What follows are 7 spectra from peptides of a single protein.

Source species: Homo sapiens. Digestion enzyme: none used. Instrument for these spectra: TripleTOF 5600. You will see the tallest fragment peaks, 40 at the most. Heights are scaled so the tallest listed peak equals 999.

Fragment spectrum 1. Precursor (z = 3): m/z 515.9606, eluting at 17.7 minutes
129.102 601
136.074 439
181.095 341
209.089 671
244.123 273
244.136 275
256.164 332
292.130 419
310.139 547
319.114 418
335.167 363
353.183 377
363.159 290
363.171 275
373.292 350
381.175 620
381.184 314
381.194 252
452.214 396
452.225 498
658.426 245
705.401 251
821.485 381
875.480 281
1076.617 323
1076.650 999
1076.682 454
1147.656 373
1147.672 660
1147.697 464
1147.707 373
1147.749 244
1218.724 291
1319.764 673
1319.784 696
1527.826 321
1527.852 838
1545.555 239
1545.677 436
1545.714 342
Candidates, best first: {"EPTAAAIAYGLDKKV-[Amidated]": "99%"}
Fragment assignments: 136.074 is imm. Y; 209.089 is b2-18; 256.164 is int AAI; 292.130 is int AYG; 310.139 is b3-18; 373.292 is y3; 381.175 is b4-18; 452.214 is b5-18; 658.426 is y6; 821.485 is y7; 1076.650 is y10; 1147.672 is y11; 1218.724 is y12; 1319.764 is y13

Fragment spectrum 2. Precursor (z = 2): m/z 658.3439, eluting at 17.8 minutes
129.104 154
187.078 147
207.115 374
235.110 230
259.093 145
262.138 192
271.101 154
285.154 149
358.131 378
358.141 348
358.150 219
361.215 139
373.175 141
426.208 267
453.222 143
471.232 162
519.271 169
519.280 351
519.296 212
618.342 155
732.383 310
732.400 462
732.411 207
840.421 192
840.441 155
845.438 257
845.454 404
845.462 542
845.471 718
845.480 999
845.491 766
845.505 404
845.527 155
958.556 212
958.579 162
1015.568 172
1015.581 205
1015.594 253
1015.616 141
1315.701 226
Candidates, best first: {"DANGILNVSAVDK": "99%"}
Fragment assignments: 262.138 is y2; 285.154 is int NGI; 358.131 is b4; 361.215 is y3; 519.280 is y5; 618.342 is y6; 732.383 is y7; 845.471 is y8; 958.556 is y9; 1015.581 is y10

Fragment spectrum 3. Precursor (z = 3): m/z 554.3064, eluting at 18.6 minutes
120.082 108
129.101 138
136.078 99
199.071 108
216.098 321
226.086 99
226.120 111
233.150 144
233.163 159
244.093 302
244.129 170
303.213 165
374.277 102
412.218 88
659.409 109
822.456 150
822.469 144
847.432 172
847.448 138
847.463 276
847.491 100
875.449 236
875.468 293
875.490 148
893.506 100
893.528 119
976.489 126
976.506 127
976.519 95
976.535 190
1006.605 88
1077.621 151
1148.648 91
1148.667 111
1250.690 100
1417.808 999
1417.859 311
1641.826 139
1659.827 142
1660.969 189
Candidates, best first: {"NEPTAAAIAYGLDKKV": "90%"}
Fragment assignments: 136.078 is imm. Y; 216.098 is a2; 226.086 is b2-18; 226.120 is int TAA-18; 244.093 is b2; 244.129 is int TAA; 374.277 is y3; 412.218 is int PTAAA; 659.409 is y6; 822.469 is y7; 875.490 is y8-18; 893.506 is y8; 1006.605 is y9; 1077.621 is y10; 1148.667 is y11; 1417.808 is y14

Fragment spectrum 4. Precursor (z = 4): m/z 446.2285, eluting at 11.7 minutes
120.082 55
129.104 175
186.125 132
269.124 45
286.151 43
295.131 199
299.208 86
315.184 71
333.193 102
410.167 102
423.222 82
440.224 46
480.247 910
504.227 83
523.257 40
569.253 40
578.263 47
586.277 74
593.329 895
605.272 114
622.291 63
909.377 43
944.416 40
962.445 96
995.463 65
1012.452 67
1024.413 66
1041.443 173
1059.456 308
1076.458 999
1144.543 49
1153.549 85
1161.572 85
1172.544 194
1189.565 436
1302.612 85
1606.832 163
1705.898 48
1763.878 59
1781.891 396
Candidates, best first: {"ERAM[Oxidation]TKDNNLLGKFE": "99%"}
Fragment assignments: 120.082 is imm. F; 186.125 is int GK; 269.124 is b2-17; 286.151 is b2; 295.131 is y2; 299.208 is int LGK; 333.193 is int GKF; 423.222 is y3; 440.224 is b4-64; 480.247 is y4; 504.227 is b4; 586.277 is b10-18^2+; 593.329 is y5; 605.272 is b5; 944.416 is b8-18; 962.445 is b8; 1059.456 is b9-17; 1076.458 is b9; 1161.572 is a10; 1172.544 is b10-17; 1189.565 is b10; 1781.891 is precursor

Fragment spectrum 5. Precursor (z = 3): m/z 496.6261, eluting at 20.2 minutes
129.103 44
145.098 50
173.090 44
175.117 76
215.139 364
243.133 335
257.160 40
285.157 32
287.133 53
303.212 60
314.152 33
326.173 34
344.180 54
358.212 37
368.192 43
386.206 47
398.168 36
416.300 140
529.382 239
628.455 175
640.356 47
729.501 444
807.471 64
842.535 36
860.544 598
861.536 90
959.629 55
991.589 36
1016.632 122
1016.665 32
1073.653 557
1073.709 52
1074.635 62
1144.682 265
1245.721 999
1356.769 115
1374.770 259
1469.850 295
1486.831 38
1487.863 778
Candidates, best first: {"IETAGGVMTVLIKR": "99%"}
Fragment assignments: 145.098 is int TA-28; 173.090 is int TA; 175.117 is y1; 215.139 is a2; 243.133 is b2; 285.157 is int AGGV; 287.133 is int TAGG; 303.212 is y2; 326.173 is b3-18; 344.180 is b3; 416.300 is y3; 529.382 is y4; 628.455 is y5; 729.501 is y6; 842.535 is y7-18; 860.544 is y7; 1016.632 is y9; 1073.653 is y10; 1144.682 is y11; 1245.721 is y12; 1356.769 is y13-18; 1374.770 is y13; 1487.863 is precursor

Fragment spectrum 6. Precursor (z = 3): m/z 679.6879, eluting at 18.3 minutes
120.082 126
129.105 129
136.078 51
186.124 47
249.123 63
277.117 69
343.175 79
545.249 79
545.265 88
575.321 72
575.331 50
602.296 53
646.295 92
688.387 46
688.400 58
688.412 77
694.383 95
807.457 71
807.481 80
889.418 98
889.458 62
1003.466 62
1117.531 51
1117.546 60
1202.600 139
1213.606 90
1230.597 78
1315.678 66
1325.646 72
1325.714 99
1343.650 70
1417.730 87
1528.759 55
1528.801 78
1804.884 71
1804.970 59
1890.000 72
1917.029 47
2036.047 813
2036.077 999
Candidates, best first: {"GERAMTKDNNLLGKFELT": "99%"}
Fragment assignments: 120.082 is imm. F; 343.175 is b3; 545.249 is b5; 646.295 is b6; 694.383 is y6; 807.457 is y7; 889.418 is b8; 1003.466 is b9; 1202.600 is a11; 1230.597 is b11; 1315.678 is a12; 1325.646 is b12-18; 1343.650 is b12; 1528.801 is b14; 1804.884 is b16

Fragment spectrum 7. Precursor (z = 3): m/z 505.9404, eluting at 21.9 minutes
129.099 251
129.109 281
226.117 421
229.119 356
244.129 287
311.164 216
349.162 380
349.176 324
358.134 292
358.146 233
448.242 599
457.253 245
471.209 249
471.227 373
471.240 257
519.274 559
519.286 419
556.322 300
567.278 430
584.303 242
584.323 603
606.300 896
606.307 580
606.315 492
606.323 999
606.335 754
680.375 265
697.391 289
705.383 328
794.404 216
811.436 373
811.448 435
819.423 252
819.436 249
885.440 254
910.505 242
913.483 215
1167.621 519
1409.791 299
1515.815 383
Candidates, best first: {"IDANGILNVSAVDKS": "99%"}
Fragment assignments: 229.119 is b2; 349.176 is y3; 448.242 is y4; 471.227 is b5; 519.274 is y5; 567.278 is b6-17; 584.303 is b6; 606.307 is y6; 697.391 is b7; 705.383 is y7; 794.404 is b8-17; 811.436 is b8; 819.423 is y8; 910.505 is b9; 1167.621 is b12; 1515.815 is precursor

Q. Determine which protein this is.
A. Heat shock cognate 71 kDa protein (HSPA8, P11142).

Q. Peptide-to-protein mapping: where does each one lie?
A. NEPTAAAIAYGLDKKV (174-189), EPTAAAIAYGLDKKV (175-189), IETAGGVMTVLIKR (403-416), GERAMTKDNNLLGKFELT (445-462), ERAMTKDNNLLGKFE (446-460), IDANGILNVSAVDKS (480-494), DANGILNVSAVDK (481-493).

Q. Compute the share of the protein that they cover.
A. A total of 63 of 646 residues (10%).